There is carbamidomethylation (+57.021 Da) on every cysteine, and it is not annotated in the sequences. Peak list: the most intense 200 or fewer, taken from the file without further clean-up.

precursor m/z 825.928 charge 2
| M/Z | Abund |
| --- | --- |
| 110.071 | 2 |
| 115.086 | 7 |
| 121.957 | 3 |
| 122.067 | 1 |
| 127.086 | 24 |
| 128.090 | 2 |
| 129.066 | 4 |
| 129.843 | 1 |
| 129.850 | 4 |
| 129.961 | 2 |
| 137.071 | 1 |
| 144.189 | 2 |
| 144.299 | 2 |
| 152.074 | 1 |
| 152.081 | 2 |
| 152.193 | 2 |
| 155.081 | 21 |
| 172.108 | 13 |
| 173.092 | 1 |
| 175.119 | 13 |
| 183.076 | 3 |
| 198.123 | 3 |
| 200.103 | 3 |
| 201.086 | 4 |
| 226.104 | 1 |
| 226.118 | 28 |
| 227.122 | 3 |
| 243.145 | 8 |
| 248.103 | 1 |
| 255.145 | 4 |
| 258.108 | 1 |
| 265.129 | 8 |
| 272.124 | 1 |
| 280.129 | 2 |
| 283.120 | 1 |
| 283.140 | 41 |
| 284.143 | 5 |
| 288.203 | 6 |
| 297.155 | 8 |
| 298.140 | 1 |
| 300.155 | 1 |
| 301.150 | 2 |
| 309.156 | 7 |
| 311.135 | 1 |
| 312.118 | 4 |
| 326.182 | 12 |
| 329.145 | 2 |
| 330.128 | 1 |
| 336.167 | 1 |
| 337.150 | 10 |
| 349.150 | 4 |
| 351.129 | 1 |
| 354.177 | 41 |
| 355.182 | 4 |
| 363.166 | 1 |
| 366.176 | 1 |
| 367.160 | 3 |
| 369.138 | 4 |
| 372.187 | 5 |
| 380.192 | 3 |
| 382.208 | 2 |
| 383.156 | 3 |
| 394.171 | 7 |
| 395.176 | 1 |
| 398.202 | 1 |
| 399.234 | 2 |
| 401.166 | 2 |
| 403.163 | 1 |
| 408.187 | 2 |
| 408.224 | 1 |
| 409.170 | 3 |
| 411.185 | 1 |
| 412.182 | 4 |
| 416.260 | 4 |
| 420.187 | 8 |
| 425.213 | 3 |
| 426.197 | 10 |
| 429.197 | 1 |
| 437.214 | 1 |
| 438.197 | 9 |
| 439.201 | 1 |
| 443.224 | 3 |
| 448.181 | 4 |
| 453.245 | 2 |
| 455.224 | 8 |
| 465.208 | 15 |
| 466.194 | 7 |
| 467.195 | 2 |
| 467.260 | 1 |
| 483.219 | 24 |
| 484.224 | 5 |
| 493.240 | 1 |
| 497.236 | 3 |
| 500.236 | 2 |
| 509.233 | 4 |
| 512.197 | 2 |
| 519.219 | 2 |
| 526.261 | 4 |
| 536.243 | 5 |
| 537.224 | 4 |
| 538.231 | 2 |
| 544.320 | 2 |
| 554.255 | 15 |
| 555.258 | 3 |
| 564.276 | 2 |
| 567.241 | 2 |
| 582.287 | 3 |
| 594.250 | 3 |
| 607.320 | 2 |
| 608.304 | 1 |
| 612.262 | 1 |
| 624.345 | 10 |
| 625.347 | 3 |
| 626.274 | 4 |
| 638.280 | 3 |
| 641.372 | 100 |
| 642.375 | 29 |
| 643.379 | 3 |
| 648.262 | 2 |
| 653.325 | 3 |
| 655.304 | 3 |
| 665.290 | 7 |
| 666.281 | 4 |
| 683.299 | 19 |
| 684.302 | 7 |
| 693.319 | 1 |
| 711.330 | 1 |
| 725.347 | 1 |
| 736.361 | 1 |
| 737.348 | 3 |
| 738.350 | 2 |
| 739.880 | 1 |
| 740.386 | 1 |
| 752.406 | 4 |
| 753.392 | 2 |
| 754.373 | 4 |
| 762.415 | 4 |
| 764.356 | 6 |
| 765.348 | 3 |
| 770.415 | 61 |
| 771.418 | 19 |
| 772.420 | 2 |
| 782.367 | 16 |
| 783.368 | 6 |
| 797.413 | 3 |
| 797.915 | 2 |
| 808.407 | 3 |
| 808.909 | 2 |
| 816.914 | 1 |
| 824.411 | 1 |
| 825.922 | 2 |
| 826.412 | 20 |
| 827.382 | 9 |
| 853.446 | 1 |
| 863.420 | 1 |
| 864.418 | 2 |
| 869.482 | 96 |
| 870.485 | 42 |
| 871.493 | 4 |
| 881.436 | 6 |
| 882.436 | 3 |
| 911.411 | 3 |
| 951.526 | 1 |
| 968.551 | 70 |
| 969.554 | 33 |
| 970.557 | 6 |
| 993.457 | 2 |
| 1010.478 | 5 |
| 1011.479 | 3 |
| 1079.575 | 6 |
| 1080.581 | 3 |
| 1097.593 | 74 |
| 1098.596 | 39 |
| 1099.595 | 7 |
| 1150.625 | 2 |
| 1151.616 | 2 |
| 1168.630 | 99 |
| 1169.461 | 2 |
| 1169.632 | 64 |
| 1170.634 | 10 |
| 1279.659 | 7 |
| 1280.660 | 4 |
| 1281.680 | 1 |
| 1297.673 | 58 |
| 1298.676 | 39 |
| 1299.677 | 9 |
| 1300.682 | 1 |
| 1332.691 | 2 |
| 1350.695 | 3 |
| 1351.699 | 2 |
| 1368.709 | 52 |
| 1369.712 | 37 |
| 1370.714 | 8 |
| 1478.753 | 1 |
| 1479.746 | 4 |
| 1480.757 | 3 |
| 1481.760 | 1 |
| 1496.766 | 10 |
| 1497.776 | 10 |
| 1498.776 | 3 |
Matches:
1. GPQAEAEVVEPQQIR, probability 99%
PTMs: none; Elemental formula: C70H115N21O25; Matched intensity: 87%; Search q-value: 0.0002; Order not fixed by the main ion series: none
Annotated peaks: 175.119 y1, 288.203 y2, 416.260 y3, 544.320 y4, 641.372 y5, 770.415 y6, 869.482 y7, 968.551 y8, 1097.593 y9, 1168.630 y10, 1297.673 y11, 1368.709 y12, 1496.766 y13, 797.413 y14²⁺, 155.081 b2, 283.140 b3, 354.177 b4, 483.219 b5, 554.255 b6, 683.299 b7, 782.367 b8, 881.436 b9, 1010.478 b10, 399.234 y3-NH3, 624.345 y5-NH3, 752.406 y6-H2O, 753.392 y6-NH3, 951.526 y8-NH3, 1079.575 y9-H2O, 1150.625 y10-H2O, 1279.659 y11-H2O, 1350.695 y12-H2O, 1478.753 y13-H2O, 1479.746 y13-NH3, 739.880 y13-H2O²⁺, 137.071 b2-H2O, 265.129 b3-H2O, 336.167 b4-H2O, 337.150 b4-NH3, 465.208 b5-H2O, 466.194 b5-NH3, 536.243 b6-H2O, 537.224 b6-NH3, 665.290 b7-H2O, 764.356 b8-H2O, 765.348 b8-NH3, 863.420 b9-H2O, 993.457 b10-NH3, 127.086 a2, 255.145 a3, 326.182 a4, 455.224 a5, 526.261 a6, 655.304 a7, 754.373 a8, 853.446 a9, 816.914 parent-H2O²⁺, 825.922 parent²⁺, 172.108 int(QA-CO), 173.092 int(AE-CO), 183.076 int(AE-H2O), 198.123 int(PQ-CO), 200.103 int(QA), 201.086 int(AE), 226.118 int(PQ), 272.124 int(AEA), 297.155 int(PQA), 300.155 int(AEV), 311.135 int(QAE-H2O), 312.118 int(EAE-H2O), 329.145 int(QAE), 330.128 int(EAE), 401.166 int(AEAE), 426.197 int(PQAE), 429.197 int(EAEV), 467.260 int(PQQI), 497.236 int(PQAEA), 626.274 int(PQAEAE), 128.090 a2+i, 227.122 int(PQ)+i, 284.143 b3+i, 355.182 b4+i, 467.195 b5-NH3+i, 484.224 b5+i, 538.231 b6-NH3+i, 555.258 b6+i, 625.347 y5-NH3+i, 642.375 y5+i, 643.379 y5+2i, 684.302 b7+i, 740.386 y13-H2O²⁺+i, 771.418 y6+i, 772.420 y6+2i, 783.368 b8+i, 797.915 y14²⁺+i, 870.485 y7+i, 871.493 y7+2i, 882.436 b9+i, 969.554 y8+i, 970.557 y8+2i, 1011.479 b10+i, 1080.581 y9-H2O+i, 1098.596 y9+i, 1099.595 y9+2i, 1169.632 y10+i, 1170.634 y10+2i, 1280.660 y11-H2O+i, 1298.676 y11+i, 1299.677 y11+2i, 1300.682 y11+3i, 1351.699 y12-H2O+i, 1369.712 y12+i, 1370.714 y12+2i, 1480.757 y13-NH3+i, 1481.760 y13-NH3+2i, 1497.776 y13+i, 1498.776 y13+2i

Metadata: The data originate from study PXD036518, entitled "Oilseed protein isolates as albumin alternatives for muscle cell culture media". Sample details: organism: Brassica napus; material: rapeseed protein isolate; extract: alkaline extraction, acid precipitation, soluble at pH 7.2, ultrafiltration 3 kDa. The protease used was trypsin. MS/MS on Orbitrap Exploris 480, fragmentation by HCD.